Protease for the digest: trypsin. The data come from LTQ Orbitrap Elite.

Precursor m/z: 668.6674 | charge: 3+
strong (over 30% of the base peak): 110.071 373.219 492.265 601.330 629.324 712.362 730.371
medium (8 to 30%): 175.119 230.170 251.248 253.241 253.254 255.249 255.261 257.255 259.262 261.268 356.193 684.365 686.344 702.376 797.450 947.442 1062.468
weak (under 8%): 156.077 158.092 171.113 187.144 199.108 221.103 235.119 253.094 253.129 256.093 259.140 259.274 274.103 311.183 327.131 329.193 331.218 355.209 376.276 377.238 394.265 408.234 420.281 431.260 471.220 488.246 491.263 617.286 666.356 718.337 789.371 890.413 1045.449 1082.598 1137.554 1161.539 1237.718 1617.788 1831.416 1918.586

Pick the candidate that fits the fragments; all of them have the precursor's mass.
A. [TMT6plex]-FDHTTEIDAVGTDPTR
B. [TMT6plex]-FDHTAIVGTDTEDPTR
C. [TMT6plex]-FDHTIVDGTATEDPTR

Answer: C, [TMT6plex]-FDHTIVDGTATEDPTR. Series b and y, matched ions: 7 for A, 9 for B and 14 for C.

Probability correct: 99%
Interpreted peaks: 175.119 [y(1)]; 373.219 [y(3)]; 488.246 [y(4)]; 617.286 [y(5)]; 718.337 [y(6)]; 789.371 [y(7)]; 890.413 [y(8)]; 947.442 [y(9)]; 1062.468 [y(10)]; 1161.539 [y(11)]; 377.238 [b(1)]; 492.265 [b(2)]; 629.324 [b(3)]; 730.371 [b(4)]; 158.092 [y(1)-NH3]; 259.140 [y(2)-NH3]; 355.209 [y(3)-H2O]; 356.193 [y(3)-NH3]; 471.220 [y(4)-NH3]; 1045.449 [y(10)-NH3]; 712.362 [b(4)-H2O]; 601.330 [a(3)]; 702.376 [a(4)]; 171.113 [int(PT-CO)]; 199.108 [int(PT)]; 253.094 [int(DH)]; 256.093 [int(DGT-H2O)]; 274.103 [int(DGT)]; 110.071 [imm H]; 230.170 [cleaved tag]